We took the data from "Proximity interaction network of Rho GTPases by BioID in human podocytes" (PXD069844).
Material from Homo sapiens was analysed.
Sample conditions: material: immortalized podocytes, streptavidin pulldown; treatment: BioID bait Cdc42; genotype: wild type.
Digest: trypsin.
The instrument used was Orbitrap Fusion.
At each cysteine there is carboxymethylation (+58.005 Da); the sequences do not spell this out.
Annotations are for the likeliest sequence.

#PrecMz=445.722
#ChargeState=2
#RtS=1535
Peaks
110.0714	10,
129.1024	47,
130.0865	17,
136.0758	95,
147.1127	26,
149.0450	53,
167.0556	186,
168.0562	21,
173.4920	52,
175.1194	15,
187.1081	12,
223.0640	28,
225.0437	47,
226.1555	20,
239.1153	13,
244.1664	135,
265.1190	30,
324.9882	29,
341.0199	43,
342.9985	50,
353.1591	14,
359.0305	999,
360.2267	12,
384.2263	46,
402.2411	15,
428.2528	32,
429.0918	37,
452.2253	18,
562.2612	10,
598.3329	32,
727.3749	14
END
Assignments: 147.1127 (y1+ +K), 360.2267 (y3+ +NV), 598.3329 (y5+ +TH), 727.3749 (y6+ +E), 129.1024 (y1-H2O+), 130.0865 (y1-NH3+), 265.1190 (a2+), 110.0714 (H immonium), 136.0758 (Y immonium)
Assignment: YETHNVK
How sure: 75%
Neutral mass: 889.429 Da